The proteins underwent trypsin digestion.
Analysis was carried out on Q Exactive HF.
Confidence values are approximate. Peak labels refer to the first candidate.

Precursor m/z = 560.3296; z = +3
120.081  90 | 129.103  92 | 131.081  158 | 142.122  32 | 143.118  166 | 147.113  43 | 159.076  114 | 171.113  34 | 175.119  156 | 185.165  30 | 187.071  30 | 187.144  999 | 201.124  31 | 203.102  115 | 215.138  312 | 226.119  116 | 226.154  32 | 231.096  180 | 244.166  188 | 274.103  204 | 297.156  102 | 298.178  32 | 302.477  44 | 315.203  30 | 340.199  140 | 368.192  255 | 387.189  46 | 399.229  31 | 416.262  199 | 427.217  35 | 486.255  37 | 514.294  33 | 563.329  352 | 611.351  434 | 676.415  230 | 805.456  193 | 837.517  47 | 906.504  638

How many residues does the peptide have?
18 amino acid residues.

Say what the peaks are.
y1-H2O = 129.103, a2 = 131.081, y1 = 147.113, b2 = 159.076, int(PGA) = 226.119, y2-H2O = 226.154, y2 = 244.166, b3 = 274.103, int(PGAA) = 297.156, y3-NH3 = 298.178, y3 = 315.203, int(PGAAA) = 368.192, b4 = 387.189, b5 = 486.255, y6 = 514.294, y7 = 611.351, y9 = 837.517

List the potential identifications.
SADLVIGSVLIPGAAAPK
Estimated probability: 0.99
Probable co-eluting peptide: TLTELFGLAR, charge 2, m/z 560.82; its peaks: y1 = 175.119, b2 = 215.138, y4 = 416.262, y5 = 563.329, y6 = 676.415, y7 = 805.456, y8 = 906.504